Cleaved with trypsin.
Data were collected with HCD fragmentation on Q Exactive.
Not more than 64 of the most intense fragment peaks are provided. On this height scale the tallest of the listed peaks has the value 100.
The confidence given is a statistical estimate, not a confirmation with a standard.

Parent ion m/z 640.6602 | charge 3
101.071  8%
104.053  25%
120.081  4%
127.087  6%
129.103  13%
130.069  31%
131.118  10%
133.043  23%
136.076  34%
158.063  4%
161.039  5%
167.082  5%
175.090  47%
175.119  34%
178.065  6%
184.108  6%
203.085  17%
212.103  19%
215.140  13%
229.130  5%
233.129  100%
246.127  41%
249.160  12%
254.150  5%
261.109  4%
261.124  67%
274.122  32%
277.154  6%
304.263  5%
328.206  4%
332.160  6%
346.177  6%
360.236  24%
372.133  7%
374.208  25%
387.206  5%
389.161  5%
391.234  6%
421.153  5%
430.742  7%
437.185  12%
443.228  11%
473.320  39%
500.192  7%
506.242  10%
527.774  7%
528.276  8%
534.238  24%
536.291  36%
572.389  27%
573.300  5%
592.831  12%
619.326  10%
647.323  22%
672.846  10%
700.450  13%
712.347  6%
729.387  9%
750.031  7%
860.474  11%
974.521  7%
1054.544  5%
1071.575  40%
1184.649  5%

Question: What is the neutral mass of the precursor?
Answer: Multiplying (m/z − 1.00728) by 3 gives a neutral mass of 1918.959 Da.

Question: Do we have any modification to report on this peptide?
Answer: Yes. On the peptide: carbamidomethylation on C6 and carbamidomethylation on C10.

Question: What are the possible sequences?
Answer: MAPYLC[Carbamidomethyl]LPNC[Carbamidomethyl]QVLGKR
Assignment confidence: very strong

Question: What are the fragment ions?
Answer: 175.090 = a2 | 1071.575 = y9 | 473.320 = y4 | 536.291 = y9(2+) | 136.076 = immonium Y | 175.119 = y1 | 572.389 = y5 | 374.208 = internal PYL | 104.053 = immonium M | 360.236 = y3 | 534.238 = internal PYLC[Carbamidomethyl] | 133.043 = immonium C(cam) | 647.323 = internal PYLC[Carbamidomethyl]L | 203.085 = b2 | 700.450 = y6 | 437.185 = internal YLC[Carbamidomethyl] | 592.831 = y10(2+) | 860.474 = y7 | 672.846 = y11(2+) | 729.387 = y12(2+) | 101.071 = immonium Q | 528.276 = y9-17(2+) isotope | 500.192 = internal PNC[Carbamidomethyl]Q | 527.774 = y9-17(2+) | 372.133 = internal PNC[Carbamidomethyl] | 430.742 = y7(2+) | 974.521 = y8 | 712.347 = internal PNC[Carbamidomethyl]QVL | 332.160 = internal APY | 1054.544 = y9-17 | 1184.649 = y10 | 573.300 = y14(3+) | 387.206 = internal LC[Carbamidomethyl]L